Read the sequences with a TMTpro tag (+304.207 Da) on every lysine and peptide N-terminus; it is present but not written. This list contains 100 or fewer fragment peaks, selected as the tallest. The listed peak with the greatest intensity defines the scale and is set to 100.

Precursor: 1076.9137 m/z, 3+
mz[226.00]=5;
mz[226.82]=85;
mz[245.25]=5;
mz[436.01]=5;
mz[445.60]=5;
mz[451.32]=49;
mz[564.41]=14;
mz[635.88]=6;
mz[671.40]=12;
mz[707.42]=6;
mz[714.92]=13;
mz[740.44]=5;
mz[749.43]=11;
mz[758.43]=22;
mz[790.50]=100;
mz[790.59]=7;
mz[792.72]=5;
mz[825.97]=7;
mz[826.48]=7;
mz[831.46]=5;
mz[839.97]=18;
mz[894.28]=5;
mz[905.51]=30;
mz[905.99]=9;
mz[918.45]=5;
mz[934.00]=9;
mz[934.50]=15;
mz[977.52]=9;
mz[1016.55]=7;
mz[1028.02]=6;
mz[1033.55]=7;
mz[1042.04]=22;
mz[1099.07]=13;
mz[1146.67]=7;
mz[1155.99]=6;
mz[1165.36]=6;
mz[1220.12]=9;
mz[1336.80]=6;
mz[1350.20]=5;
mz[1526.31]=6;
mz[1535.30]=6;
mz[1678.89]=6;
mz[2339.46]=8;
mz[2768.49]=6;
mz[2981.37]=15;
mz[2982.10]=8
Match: LKEFSGASSYMGSELQDPEIK
Match confidence: 99%
Mods: only the fixed ones; Formula: C125[13C]21H233N27[15N]6O45S; Precursor mass error: -0.4 ppm; Intensity explained: 58%; Bonds covered: 12 of 20; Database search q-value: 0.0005; From protein: Uncharacterized protein (Bd2685, Q6MJT3); Position in protein: 63-83; Protein's organism: Bdellovibrio bacteriovorus; Neutral mass: 3227.719 Da
Fragment assignments:
- 451.32: y1
- 564.41: y2
- 635.88: b6++
- 671.40: b7++
- 714.92: b8++
- 749.43: b9-H2O++
- 758.43: b9++
- 790.50: y4
- 831.46: b10-NH3++
- 839.97: b10++
- 905.51: y5
- 934.00: b12++
- 934.50: b12++ isotope
- 977.52: b13++
- 1016.55: y6-NH3
- 1042.04: b14++
- 1146.67: y7
- 1220.12: b17++

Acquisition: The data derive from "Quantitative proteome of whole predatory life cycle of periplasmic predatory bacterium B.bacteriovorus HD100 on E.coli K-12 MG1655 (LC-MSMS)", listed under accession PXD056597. Material from Bdellovibrio bacteriovorus HD100 was analysed. Conditions of this sample: strain: HD100 and K-12 MG1655; material: cell pellet; genotype: wild type; medium: Ca/HEPES buffer. The protease used was trypsin. Which instrument? Orbitrap Fusion Lumos.